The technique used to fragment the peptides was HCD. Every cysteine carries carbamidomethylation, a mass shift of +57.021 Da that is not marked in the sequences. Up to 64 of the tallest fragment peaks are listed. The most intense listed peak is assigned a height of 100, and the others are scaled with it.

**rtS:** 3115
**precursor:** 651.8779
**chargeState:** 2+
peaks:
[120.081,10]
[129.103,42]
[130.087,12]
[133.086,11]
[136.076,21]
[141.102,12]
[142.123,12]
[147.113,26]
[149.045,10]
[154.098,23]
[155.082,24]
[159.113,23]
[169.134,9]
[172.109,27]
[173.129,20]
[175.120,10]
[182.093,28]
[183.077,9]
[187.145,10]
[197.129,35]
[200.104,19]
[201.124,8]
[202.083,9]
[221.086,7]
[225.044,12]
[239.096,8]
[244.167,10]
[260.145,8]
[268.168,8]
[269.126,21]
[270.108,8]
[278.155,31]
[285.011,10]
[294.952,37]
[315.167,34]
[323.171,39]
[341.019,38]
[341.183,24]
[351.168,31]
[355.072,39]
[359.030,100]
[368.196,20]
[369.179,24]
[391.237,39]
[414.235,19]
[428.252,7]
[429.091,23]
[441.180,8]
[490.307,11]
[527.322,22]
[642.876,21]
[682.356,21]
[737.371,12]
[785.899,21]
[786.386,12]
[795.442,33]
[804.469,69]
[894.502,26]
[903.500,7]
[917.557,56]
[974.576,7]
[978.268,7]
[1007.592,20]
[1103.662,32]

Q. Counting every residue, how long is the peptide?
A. Length: 12 residues.

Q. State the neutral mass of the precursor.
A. 1301.741 Da [(m/z − 1.00728) × 2].

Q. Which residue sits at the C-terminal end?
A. Lysine, symbol K.

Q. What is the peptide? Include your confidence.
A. QASVISNIVLMK
ID confidence: 0.99

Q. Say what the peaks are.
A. y(7) 804.469 | y(8) 917.557 | y(1)-H2O 129.103 | y(3) 391.237 | ISN internal 315.167 | b(8)-H2O 795.442 | y(10) 1103.662 | y(2) 278.155 | b(2)-H2O 182.093 | a(2) 172.109 | b(9)-H2O 894.502 | y(1) 147.113 | b(4)-NH3 369.179 | p-H2O++ 642.876 | b(7)-H2O 682.356 | b(3)-H2O 269.126 | b(10)-H2O 1007.592 | b(4)-H2O 368.196 | b(2) 200.104 | VISN internal 414.235 | y(1)-NH3 130.087 | y(4) 490.307 | b(2)-NH3 183.077 | y(2)-H2O 260.145 | b(3)-NH3 270.108 | ISNI internal 428.252

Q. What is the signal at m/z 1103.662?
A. The signal at m/z 1103.662 corresponds to y(10), namely the last 10 residues (SVISNIVLMK), charge 1+.

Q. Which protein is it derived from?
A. Pro-interleukin-16 (IL16, Q14005), residues 210 to 221.

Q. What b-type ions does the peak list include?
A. b2.